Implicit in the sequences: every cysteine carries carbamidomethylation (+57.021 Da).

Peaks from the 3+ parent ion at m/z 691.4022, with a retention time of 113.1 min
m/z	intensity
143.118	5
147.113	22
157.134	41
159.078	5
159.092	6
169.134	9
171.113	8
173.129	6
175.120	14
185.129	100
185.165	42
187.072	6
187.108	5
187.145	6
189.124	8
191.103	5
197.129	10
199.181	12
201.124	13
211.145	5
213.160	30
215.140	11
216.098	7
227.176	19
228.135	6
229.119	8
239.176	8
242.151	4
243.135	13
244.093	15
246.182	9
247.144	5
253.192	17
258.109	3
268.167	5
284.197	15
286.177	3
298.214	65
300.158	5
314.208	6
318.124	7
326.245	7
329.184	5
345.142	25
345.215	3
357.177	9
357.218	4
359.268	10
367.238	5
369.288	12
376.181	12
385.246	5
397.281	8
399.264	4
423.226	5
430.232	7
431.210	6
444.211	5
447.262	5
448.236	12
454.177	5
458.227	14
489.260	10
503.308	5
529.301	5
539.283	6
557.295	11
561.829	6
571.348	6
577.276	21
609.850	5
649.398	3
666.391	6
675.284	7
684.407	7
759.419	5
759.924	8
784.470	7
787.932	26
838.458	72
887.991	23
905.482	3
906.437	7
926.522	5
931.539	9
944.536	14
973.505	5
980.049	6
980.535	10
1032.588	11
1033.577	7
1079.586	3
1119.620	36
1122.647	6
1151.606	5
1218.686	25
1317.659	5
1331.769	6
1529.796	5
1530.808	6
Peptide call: LALVTGGEIVSTFGRPDLVK
Est. probability: 99%
Modifications: none | Chemical formula: C94H158N24O28 | Share of listed intensity explained: 65% | Backbone bonds with an ion: 16 of 19 | Stretches of unproven order: G7-E8, G14-R15, P16-D17
Ions assigned: 147.113 (y1), 246.182 (y2), 359.268 (y3), 571.348 (y5), 286.177 (y5^2+), 784.470 (y7), 931.539 (y8), 1032.588 (y9), 1119.620 (y10), 1218.686 (y11), 609.850 (y11^2+), 1331.769 (y12), 666.391 (y12^2+), 759.419 (y14^2+), 787.932 (y15^2+), 838.458 (y16^2+), 887.991 (y17^2+), 944.536 (y18^2+), 980.049 (y19^2+), 185.129 (b2), 298.214 (b3), 397.281 (b4), 157.134 (a2), 369.288 (a4), 159.078 (internal TG), 173.129 (internal VT-CO), 185.165 (internal LV-CO), 187.072 (internal GE), 187.108 (internal VS), 201.124 (internal VT), 213.160 (internal LV), 215.140 (internal EI-CO), 216.098 (internal TGG), 229.119 (internal DL), 243.135 (internal EI), 244.093 (internal GGE), 284.197 (internal ALV), 300.158 (internal GEI), 314.208 (internal LVT), 345.142 (internal TGGE), 357.177 (internal GGEI), 385.246 (internal ALVT), 759.924 (y14^2+ 13C)

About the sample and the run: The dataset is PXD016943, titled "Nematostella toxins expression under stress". Species sampled: Nematostella vectensis. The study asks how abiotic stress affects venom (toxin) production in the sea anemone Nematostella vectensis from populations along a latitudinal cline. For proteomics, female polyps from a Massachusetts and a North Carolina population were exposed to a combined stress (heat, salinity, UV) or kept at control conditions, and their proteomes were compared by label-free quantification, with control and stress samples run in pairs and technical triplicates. Proteins were proteolysed with trypsin. How were the spectra acquired? On Q Exactive, using HCD.